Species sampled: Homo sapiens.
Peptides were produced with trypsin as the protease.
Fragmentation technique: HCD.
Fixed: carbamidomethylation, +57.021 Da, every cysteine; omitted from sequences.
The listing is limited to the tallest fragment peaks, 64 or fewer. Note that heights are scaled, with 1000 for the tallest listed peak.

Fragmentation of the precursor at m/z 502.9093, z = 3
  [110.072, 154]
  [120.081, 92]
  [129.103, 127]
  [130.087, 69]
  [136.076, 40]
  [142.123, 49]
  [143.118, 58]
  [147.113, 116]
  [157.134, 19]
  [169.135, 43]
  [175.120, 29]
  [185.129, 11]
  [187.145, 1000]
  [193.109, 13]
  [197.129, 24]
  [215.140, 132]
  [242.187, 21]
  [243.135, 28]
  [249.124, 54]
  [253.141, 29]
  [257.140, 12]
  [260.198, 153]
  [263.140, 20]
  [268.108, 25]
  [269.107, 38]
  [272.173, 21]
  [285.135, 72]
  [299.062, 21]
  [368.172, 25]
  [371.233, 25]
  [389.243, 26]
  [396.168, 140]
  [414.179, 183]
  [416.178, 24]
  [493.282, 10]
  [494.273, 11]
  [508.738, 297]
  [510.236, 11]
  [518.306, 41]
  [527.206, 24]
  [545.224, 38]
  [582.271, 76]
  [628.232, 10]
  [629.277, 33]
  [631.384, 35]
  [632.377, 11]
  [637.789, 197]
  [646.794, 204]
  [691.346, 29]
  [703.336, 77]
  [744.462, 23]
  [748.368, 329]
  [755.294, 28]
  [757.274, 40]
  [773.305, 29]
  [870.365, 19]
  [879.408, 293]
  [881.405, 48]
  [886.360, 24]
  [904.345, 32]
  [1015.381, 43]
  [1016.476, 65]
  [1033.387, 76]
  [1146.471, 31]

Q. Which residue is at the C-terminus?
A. Lysine, symbol K.

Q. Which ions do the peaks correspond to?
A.
147.113: y_1 +K
260.198: y_2 +L
389.243: y_3 +E
691.346: y_6 +GNM
748.368: y_7 +G
879.408: y_8 +M
1016.476: y_9 +H
508.738: y_9^2
582.271: y_10^2 +F
646.794: y_11^2 +E
703.336: y_12^2 +I
215.140: b_2 +TI
129.103: y_1-H2O
130.087: y_1-NH3
242.187: y_2-H2O
371.233: y_3-H2O
637.789: y_11-H2O^2
197.129: b_2-H2O
187.145: a_2
243.135: internal IE
257.140: internal FH-CO
269.107: internal HM
285.135: internal FH
396.168: internal EFH-H2O
414.179: internal EFH
416.178: internal FHM
110.072: immonium H
120.081: immonium F

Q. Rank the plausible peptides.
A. {"TIEFHMGGNMELK": 0.99}

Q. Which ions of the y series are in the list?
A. y1, y2, y3, y6, y7, y8, y9, y10, y11 and y12.